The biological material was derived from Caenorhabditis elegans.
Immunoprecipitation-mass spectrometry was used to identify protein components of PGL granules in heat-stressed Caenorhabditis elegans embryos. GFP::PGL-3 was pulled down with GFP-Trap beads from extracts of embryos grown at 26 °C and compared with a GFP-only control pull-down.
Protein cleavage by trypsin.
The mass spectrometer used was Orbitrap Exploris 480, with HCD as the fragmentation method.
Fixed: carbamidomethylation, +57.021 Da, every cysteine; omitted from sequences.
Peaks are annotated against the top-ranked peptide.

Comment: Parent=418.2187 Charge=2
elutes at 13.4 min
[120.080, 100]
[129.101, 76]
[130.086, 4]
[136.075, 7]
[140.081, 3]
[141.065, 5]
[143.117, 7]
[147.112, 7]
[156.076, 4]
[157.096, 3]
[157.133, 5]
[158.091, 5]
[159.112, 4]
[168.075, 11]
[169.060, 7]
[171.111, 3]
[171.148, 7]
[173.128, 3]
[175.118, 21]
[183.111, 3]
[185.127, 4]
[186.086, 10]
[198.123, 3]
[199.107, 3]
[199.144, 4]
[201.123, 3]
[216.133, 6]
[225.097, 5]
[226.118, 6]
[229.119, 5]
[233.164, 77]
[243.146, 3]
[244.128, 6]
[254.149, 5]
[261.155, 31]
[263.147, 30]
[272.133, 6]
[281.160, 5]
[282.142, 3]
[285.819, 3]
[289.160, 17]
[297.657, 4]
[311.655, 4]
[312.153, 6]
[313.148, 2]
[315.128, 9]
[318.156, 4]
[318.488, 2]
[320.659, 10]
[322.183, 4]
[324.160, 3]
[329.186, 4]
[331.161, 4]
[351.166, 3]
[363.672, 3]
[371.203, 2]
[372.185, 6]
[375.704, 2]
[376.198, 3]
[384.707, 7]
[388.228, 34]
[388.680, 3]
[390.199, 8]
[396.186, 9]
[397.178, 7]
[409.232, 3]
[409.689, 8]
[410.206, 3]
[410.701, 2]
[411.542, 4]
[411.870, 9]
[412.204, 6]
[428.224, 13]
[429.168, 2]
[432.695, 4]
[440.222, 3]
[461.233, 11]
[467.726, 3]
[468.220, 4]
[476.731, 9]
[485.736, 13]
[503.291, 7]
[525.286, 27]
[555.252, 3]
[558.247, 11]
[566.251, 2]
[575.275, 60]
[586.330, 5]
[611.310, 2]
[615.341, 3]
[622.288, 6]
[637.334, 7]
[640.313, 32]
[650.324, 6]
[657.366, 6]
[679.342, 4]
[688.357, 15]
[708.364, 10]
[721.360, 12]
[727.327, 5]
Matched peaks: 120.080 (Imm-F), 129.101 (y(1)-H2O), 130.086 (y(1)-NH3), 147.112 (y(1)), 233.164 (a(2)), 243.146 (b(2)-H2O), 244.128 (y(2)-NH3), 261.155 (b(2)), 315.128 (internal-NAE), 372.185 (y(3)-H2O), 390.199 (y(3)), 428.224 (b(4)-H2O), 429.168 (internal-NAEN), 461.233 (y(4)), 558.247 (b(5)-NH3), 575.275 (b(5)), 688.357 (y(6))
First choice: FINAENK [firm]
PTMs: none | Precursor error: -0.9 ppm | Matched intensity: 45% | Backbone bonds with an ion: 6 of 6 | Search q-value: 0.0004 | Protein match: Ubiquitin-conjugating enzyme E2 25 (ubc-25, Q93571) | Protein's organism: Caenorhabditis elegans | Neutral mass: 834.423 Da